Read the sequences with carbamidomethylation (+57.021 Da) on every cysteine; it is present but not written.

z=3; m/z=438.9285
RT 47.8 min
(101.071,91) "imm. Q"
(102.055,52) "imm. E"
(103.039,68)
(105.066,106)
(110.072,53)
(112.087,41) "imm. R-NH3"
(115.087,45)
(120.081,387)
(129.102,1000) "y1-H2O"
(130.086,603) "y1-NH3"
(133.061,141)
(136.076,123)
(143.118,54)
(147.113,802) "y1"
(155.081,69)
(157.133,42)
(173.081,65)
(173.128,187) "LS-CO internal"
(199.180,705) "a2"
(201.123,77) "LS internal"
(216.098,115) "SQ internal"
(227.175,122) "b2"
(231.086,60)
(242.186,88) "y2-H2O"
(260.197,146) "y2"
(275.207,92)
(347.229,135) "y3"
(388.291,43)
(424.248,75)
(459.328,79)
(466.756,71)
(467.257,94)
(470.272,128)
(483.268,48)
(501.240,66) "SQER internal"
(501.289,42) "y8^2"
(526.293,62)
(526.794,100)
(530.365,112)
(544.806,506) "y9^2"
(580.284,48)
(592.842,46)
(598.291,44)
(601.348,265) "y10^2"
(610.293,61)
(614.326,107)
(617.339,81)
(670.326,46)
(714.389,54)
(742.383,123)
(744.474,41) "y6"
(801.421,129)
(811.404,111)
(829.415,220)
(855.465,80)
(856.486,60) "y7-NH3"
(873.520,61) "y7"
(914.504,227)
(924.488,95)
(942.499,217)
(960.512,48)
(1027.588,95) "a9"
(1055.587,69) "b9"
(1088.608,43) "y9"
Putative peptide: ILSQERIQSLK (99%)
Modifications: none | Share of listed intensity explained: 58% | Protein: Bromodomain-containing protein 7 (Brd7, O88665) | Position in protein: 231-241 | Organism: Mus musculus | Neutral mass: 1313.764 Da

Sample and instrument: Organism of origin: Mus musculus. Sample conditions: fraction: SAX fraction pH 11. The peptides come from proteins digested with trypsin. Frag. method: HCD.